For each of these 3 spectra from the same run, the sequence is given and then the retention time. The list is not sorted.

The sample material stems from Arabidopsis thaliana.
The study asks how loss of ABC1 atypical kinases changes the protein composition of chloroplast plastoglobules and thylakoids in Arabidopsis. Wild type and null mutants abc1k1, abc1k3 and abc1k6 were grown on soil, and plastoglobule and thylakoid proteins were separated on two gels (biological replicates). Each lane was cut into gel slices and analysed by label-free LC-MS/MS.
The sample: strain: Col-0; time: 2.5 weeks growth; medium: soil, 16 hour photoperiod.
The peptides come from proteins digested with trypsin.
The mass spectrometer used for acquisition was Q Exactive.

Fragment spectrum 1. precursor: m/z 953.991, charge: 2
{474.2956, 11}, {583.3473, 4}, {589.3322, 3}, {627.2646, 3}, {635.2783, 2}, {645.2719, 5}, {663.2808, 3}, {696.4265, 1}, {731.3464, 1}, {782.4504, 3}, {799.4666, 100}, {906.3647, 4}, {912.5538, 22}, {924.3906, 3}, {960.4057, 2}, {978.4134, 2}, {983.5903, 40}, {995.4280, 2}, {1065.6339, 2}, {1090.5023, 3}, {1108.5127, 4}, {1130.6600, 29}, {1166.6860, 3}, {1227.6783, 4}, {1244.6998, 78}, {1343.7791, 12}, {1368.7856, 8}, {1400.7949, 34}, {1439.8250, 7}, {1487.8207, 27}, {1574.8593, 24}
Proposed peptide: GSGMSSGVNFAIPIDTVVR [99%]
What each peak is:
  589.3322 y5
  799.4666 y7
  912.5538 y8
  983.5903 y9
  1130.6600 y10
  1244.6998 y11
  1343.7791 y12
  1400.7949 y13
  1487.8207 y14
  1574.8593 y15
  663.2808 b8
  924.3906 b10
  995.4280 b11
  1108.5127 b12
  782.4504 y7-NH3
  1227.6783 y11-NH3
  645.2719 b8-H2O
  1090.5023 b12-H2O
Another precursor seems to contribute: GLLGQATTTLQQLPEPIK, charge 2, m/z 954.55; its peaks: y5 583.3473, y6 696.4265, y9 1065.6339, y10 1166.6860, y12 1368.7856
tR = 38.5 min

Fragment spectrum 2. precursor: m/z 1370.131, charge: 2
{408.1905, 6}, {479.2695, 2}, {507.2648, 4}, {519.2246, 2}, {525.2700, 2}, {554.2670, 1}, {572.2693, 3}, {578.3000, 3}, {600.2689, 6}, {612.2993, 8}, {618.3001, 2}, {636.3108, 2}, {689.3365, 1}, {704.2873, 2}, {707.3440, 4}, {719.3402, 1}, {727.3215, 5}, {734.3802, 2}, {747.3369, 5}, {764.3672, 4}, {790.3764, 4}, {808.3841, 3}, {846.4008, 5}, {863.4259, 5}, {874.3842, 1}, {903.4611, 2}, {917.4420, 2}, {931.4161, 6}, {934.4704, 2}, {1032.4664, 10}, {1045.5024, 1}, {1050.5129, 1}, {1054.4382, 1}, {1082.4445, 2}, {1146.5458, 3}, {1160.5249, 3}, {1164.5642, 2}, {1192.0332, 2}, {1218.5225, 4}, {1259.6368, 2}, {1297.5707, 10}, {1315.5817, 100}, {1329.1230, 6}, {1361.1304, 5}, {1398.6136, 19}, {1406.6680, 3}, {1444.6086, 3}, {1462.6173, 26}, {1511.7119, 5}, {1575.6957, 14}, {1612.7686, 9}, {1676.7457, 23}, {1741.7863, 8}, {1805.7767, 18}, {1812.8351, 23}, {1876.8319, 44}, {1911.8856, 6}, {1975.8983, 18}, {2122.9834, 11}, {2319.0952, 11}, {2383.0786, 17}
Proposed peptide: QVEPYFVAETIM(+15.99)PGETGFDSYGASK [99%]
What each peak is:
  525.2700 y5
  612.2993 y6
  727.3215 y7
  874.3842 y8
  931.4161 y9
  1032.4664 y10
  1218.5225 y12
  1315.5817 y13
  1462.6173 y14
  1575.6957 y15
  1676.7457 y16
  1805.7767 y17
  1876.8319 y18
  1975.8983 y19
  2122.9834 y20
  2383.0786 y22
  1192.0332 y22 2+
  764.3672 b6
  863.4259 b7
  934.4704 b8
  1164.5642 b10
  507.2648 y5-H2O
  1297.5707 y13-H2O
  1398.6136 y14-CH4SO
  1444.6086 y14-H2O
  1511.7119 y15-CH4SO
  1741.7863 y17-CH4SO
  1812.8351 y18-CH4SO
  2319.0952 y22-CH4SO
  600.2689 b5-NH3
  747.3369 b6-NH3
  846.4008 b7-NH3
  917.4420 b8-NH3
  1045.5024 b9-H2O
  1146.5458 b10-H2O
  1259.6368 b11-H2O
  1406.6680 b12-H2O
  1361.1304 p-H2O 2+
  408.1905 internal PYF
  578.3000 internal PYFVA
  707.3440 internal PYFVAE
tR = 38.5 min

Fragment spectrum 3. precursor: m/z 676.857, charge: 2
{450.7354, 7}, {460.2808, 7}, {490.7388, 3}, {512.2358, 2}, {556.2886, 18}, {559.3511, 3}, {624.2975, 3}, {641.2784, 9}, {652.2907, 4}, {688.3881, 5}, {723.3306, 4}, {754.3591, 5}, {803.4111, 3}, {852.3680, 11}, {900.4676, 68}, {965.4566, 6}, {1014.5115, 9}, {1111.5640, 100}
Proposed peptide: LQPNPDEVAEIK [99%]
What each peak is:
  460.2808 y4
  559.3511 y5
  688.3881 y6
  803.4111 y7
  900.4676 y8
  450.7354 y8 2+
  1014.5115 y9
  1111.5640 y10
  556.2886 y10 2+
  512.2358 internal PDEVA
  641.2784 internal PDEVAE
  652.2907 internal PNPDEV
tR = 29.0 min